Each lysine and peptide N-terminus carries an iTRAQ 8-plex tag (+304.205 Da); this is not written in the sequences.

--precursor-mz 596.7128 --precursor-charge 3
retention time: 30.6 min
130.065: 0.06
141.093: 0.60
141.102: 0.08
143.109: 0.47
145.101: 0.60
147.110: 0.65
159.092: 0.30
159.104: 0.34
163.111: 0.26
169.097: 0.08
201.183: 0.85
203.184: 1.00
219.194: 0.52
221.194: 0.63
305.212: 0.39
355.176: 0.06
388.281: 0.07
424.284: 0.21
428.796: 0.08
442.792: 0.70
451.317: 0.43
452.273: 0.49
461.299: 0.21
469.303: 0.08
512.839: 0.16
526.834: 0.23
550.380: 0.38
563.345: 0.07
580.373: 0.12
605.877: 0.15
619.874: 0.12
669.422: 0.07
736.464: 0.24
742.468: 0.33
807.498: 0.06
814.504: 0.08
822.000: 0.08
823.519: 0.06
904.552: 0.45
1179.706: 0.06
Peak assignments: y1 +K at 451.317, y2 +V at 550.380, y3 +W at 736.464, y4 +A at 807.498, y5 +P at 904.552, b1 +F at 452.273, b2++ +K at 442.792, b4++ +PA at 526.834, b5++ +W at 619.874, b6++ +V at 669.422, a1 at 424.284, internal-PAW at 355.176, Imm-W at 159.092, tag ion at 305.212
Best match: FKPAWVK
Posterior probability: 0.99
PTMs: only the fixed ones | Backbone bonds with an ion: 6 of 6 | Residues whose order the peaks leave open: none

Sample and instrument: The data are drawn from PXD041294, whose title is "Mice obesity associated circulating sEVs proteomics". The study asks how obesity changes the protein cargo of circulating small extracellular vesicles (sEVs) and how this affects breast cancer. Plasma sEVs from C57BL/6 mice fed a high fat diet or a matched control diet (4 female and 4 male each) were profiled by iTRAQ 8-plex quantitative proteomics, with all groups pooled into one labelled mixture. Sample conditions: organism: Mus musculus; strain: C57BL/6; material: circulating small extracellular vesicles from blood; extract: ultracentrifugation-purified small extracellular vesicles, tryptic peptides; diet: control diet and high fat diet samples mixed (iTRAQ). Peptides were produced with trypsin as the protease. Spectra from Q Exactive.